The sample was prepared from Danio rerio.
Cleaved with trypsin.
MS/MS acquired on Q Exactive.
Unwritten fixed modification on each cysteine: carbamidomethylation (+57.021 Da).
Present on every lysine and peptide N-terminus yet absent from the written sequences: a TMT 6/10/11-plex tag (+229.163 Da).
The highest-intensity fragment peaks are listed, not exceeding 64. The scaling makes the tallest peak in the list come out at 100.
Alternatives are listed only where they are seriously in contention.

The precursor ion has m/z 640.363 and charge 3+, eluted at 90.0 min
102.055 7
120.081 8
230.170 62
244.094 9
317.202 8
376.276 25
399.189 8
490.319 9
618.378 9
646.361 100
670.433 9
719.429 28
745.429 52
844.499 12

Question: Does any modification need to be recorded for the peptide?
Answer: No, there is none to report.

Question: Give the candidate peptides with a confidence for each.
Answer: SLTDVVNELTQNK - 99%

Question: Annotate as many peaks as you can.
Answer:
646.361	b4
230.170	whole tag
745.429	b5
719.429	y4
376.276	y1
844.499	b6
244.094	int NE
490.319	y2
618.378	y3
317.202	b1
102.055	imm(E)

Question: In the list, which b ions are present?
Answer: b1, b4, b5 and b6.

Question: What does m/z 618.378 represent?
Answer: m/z 618.378 is due to y3, that is, the last 3 residues (QNK), charge 1+.

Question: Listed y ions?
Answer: y1, y2, y3 and y4.